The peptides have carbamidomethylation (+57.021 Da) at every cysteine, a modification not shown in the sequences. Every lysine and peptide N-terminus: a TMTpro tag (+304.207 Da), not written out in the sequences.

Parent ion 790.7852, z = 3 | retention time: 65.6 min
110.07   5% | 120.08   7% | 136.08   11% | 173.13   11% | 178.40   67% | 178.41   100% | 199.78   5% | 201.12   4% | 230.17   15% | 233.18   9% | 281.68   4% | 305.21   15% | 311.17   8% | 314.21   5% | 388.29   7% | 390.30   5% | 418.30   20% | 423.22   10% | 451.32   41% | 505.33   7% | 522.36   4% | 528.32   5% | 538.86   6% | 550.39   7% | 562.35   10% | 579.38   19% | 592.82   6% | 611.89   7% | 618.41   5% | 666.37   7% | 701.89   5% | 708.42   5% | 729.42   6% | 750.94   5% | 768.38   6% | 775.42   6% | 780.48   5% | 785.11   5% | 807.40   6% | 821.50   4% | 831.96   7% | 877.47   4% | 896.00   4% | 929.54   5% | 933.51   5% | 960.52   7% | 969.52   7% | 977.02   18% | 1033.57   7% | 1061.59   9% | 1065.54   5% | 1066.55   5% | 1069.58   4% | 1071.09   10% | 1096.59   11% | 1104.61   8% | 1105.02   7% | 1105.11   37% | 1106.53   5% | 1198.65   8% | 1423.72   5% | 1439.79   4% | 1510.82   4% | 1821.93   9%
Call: no reliable match

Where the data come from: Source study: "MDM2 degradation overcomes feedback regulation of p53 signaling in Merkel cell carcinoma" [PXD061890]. This sample is of Homo sapiens origin. The digesting enzyme was trypsin. Measured on Orbitrap Fusion Lumos (HCD).